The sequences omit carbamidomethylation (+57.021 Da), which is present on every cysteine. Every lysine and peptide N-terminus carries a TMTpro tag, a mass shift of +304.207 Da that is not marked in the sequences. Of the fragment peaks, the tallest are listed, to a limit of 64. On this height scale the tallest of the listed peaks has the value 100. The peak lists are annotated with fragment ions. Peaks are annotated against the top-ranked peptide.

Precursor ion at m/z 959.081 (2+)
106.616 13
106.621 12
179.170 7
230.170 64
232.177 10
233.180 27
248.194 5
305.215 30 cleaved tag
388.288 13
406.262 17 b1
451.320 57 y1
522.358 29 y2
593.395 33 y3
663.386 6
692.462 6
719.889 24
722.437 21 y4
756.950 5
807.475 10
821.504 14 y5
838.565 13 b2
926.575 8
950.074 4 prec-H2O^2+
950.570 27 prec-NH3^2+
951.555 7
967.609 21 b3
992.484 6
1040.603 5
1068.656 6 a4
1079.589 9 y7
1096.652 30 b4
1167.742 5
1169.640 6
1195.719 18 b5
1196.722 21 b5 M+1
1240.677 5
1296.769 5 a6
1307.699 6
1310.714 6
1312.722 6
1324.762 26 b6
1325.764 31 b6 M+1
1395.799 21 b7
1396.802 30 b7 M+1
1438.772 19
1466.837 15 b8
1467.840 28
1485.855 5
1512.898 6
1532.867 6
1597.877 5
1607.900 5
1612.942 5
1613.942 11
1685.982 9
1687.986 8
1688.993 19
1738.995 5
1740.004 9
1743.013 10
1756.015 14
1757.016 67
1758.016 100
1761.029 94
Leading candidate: TKEEVEAAK
Est. probability: 99%
Calculated monoisotopic mass: 1916.1400 Da | Intensity explained: 41% | Bonds covered: 8 of 8 | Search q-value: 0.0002 | Organism: Homo sapiens

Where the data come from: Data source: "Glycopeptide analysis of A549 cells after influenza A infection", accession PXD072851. Protease: trypsin. Tandem mass spectra were obtained by HCD.